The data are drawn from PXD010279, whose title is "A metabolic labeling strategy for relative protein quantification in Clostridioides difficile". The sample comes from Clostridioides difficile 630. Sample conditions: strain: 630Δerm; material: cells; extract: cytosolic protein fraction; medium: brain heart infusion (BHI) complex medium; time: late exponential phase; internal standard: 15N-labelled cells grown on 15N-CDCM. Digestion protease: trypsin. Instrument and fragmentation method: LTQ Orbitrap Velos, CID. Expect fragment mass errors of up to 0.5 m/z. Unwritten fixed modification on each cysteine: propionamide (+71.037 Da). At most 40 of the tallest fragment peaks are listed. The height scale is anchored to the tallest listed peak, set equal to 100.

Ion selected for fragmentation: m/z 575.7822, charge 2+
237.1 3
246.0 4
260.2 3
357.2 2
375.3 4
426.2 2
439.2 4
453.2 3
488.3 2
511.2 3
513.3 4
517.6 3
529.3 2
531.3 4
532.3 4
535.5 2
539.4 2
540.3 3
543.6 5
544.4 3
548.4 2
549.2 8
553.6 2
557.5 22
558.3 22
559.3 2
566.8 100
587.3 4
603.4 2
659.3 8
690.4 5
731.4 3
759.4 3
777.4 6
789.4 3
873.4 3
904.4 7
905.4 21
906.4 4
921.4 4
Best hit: QTGSSSDIDLK, probability 99%
Calculated mass: 1149.5513 Da; Matched intensity: 48%; Cleavages seen: 7 of 10; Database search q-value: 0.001; Species: Clostridioides difficile
Explained peaks: y_2 (260.2), y_3 (375.3), y_4 (488.3), b_6-NH3 (531.3), prec-H2O^2 (566.8), y_5 (603.4), y_6 (690.4), y_7 (777.4), b_9-H2O (873.4), y_9-NH3 (904.4), y_9 (921.4)